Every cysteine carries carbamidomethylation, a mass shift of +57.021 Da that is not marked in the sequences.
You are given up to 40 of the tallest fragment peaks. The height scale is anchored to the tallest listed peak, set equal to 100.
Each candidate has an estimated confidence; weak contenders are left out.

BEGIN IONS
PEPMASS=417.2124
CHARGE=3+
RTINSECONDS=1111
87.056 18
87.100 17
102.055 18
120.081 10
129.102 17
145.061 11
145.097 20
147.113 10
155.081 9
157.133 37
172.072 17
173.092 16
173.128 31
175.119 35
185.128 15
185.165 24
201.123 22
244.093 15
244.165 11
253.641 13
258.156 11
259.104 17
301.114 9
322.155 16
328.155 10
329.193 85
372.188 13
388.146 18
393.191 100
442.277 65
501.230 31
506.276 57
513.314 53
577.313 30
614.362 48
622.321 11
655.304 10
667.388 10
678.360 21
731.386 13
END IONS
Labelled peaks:
imm(N) 87.056
imm(E) 102.055
a2 173.128
y1 175.119
b2 201.123
y4^2 253.641
y2-CH4SO 258.156
internal SGN 259.104
internal GNE 301.114
y2 322.155
y3-CH4SO 329.193
b4 372.188
internal SGNE 388.146
y3 393.191
y4-CH4SO 442.277
b5 501.230
y4 506.276
y5-CH4SO 513.314
y5 577.313
y6-CH4SO 614.362
b7-H2O 655.304
y6 678.360
y7-H2O 731.386
Call: LSGNEATAIAM(ox)R (high)
Modified residues: oxidation on M11 | Formula: C50H88N16O19S | Share of listed intensity explained: 74% | Backbone bonds with an ion: 9 of 11 | Precursor neutral mass: 1248.615 Da | Stretches of unproven order: L1-S2, G3-N4

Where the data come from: Sample conditions: organism: SEM1b microbial consortium (Ruminiclostridium thermocellum, Coprothermobacter proteolyticus, Methanothermobacter thermautotrophicus and others); material: cells from culture; medium: spruce cellulose medium; time: 23 h. Digestion protease: trypsin. Note that the data were acquired on Q Exactive with HCD fragmentation.